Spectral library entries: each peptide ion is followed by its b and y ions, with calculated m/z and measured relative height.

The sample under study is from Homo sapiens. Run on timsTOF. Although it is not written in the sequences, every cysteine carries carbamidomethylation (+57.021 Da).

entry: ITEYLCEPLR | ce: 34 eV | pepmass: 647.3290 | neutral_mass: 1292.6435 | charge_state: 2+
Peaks
344.1816|74 "b3", 385.2558|57 "y3", 507.2449|34 "b4", 514.2984|100 "y4", 674.3290|90 "y5"
787.4131|90 "y6", 950.4764|86 "y7", 1079.5190|17 "y8", 1180.5667|29 "y9"

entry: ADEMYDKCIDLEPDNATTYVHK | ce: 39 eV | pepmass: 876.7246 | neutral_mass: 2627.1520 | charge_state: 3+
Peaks
316.1139|100 "b3", 447.1544|48 "b4", 573.2829|52 "y10²⁺", 610.2177|31 "b5", 621.2443|36 "b10²⁺"
647.3511|50 "y5", 677.7863|52 "b11²⁺", 725.2447|40 "b6", 742.3076|28 "b12²⁺", 748.3988|72 "y6"
819.4359|43 "y7", 933.4789|35 "y8", 1013.3703|49 "b8", 1048.5059|38 "y9", 1126.4543|37 "b9"
1145.5586|90 "y10", 1241.4813|49 "b10", 1274.6012|29 "y11", 1483.6079|44 "b12"

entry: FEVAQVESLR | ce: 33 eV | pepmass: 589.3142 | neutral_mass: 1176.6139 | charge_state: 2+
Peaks
277.1183|45 "b2", 288.2030|6 "y2", 375.2350|6 "y3", 376.1867|23 "b3", 447.2238|14 "b4"
504.2776|43 "y4", 575.2824|15 "b5", 603.3461|49 "y5", 674.3508|5 "b6", 731.4046|64 "y6"
802.4418|100 "y7", 803.3934|3 "b7", 901.5101|65 "y8", 1030.5527|14 "y9"

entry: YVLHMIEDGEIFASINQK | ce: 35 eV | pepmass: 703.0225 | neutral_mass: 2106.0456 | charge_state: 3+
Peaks
389.2143|64 "y3", 501.2417|54 "b8²⁺", 502.2984|88 "y4", 513.2820|42 "b4", 529.7524|61 "b9²⁺"
589.3304|100 "y5", 644.3225|30 "b5", 650.8157|73 "b11²⁺", 660.3675|72 "y6", 757.4066|81 "b6"
807.4359|39 "y7", 886.4492|20 "b7", 920.5200|47 "y8", 972.4984|86 "y17²⁺", 980.9773|37 "b17²⁺"
1001.4761|47 "b8", 1058.4976|8 "b9", 1187.5402|53 "b10", 1300.6241|63 "b11"

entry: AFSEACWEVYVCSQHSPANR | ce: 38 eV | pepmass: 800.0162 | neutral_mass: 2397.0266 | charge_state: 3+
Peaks
219.1128|55 "b2", 306.1448|100 "b3", 435.1874|62 "b4", 448.7203|69 "y8²⁺", 457.2518|44 "y4"
506.2245|31 "b5", 528.7356|41 "y9²⁺", 544.2838|48 "y5", 578.2698|35 "y10²⁺", 666.2552|32 "b6"
681.3427|42 "y6", 709.3357|77 "y12²⁺", 773.8570|58 "y13²⁺", 809.4012|36 "y7", 852.3345|48 "b7"
866.8967|81 "y14²⁺", 896.4333|30 "y8", 946.9120|33 "y15²⁺", 982.4305|41 "y16²⁺", 1046.9518|43 "y17²⁺"
1056.4640|20 "y9", 1090.4679|60 "y18²⁺", 1155.5323|41 "y10"

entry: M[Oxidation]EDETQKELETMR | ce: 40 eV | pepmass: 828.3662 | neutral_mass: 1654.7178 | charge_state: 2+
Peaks
392.1122|82 "b3", 407.2071|76 "y3", 622.2025|65 "b5", 649.3338|65 "y5", 778.3763|56 "y6"
878.3560|26 "b7", 906.4713|59 "y7", 1007.3986|100 "b8", 1135.5776|48 "y9"